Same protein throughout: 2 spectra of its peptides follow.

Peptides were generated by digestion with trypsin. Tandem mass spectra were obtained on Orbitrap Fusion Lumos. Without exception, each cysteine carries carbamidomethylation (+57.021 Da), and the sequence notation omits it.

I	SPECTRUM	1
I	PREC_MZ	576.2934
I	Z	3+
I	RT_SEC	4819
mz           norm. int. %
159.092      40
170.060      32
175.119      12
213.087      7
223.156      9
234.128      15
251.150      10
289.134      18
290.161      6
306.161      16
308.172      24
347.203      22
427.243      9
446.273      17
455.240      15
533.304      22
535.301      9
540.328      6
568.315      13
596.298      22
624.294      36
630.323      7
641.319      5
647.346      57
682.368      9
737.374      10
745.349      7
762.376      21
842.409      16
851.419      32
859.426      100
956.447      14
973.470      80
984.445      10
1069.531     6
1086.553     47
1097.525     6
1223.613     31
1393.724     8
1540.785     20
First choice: WFGIHINPDNSVTAR, probability 0.99
Labelled peaks:
y8	859.426
y9	973.470
y6	647.346
y10	1086.553
immonium W	159.092
b7-NH3	851.419
y11	1223.613
int(GIH)	308.172
y5	533.304
y3	347.203
y7	762.376
y14	1540.785
y4	446.273
a2	306.161
int(FGIH)	455.240
y9-NH3	956.447
y1	175.119
int(IH)	251.150
int(IH-CO)	223.156
y13	1393.724
y6-NH3	630.323
y7-NH3	745.349
int(PD)	213.087
y10-NH3	1069.531
b5	641.319

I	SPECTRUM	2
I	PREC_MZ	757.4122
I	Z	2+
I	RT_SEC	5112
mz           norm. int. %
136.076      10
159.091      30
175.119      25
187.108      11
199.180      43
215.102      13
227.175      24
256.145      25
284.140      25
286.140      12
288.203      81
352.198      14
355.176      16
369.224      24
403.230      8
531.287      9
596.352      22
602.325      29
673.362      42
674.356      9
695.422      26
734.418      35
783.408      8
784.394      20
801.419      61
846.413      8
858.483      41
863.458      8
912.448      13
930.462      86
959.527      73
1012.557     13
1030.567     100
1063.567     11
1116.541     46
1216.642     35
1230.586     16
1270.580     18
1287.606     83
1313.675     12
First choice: LSPWATYVVQPPR, probability 0.99
Labelled peaks:
y9	1030.567
y8	959.527
y7	858.483
y10	1216.642
immonium W	159.091
y6	695.422
y1	175.119
y3	369.224
y5	596.352
int(PWA)	355.176
y3-NH3	352.198
y9-H2O	1012.557
immonium Y	136.076
Likely also present: LLGNWEQAAQDLR/2 at m/z 757.39, with b2 227.175, y2 288.203, y3 403.230, y4 531.287, y5 602.325, y6 673.362, y7 801.419, y8 930.462, y9 1116.541, y10 1230.586, y11 1287.606

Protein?
1,4-alpha-glucan branching enzyme (g.36444, A0A1B6GZP8, Cuerna arida).

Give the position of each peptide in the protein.
WFGIHINPDNSVTAR (65-79), LSPWATYVVQPPR (147-159).

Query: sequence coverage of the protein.
4%, that is 28 of 692 residues.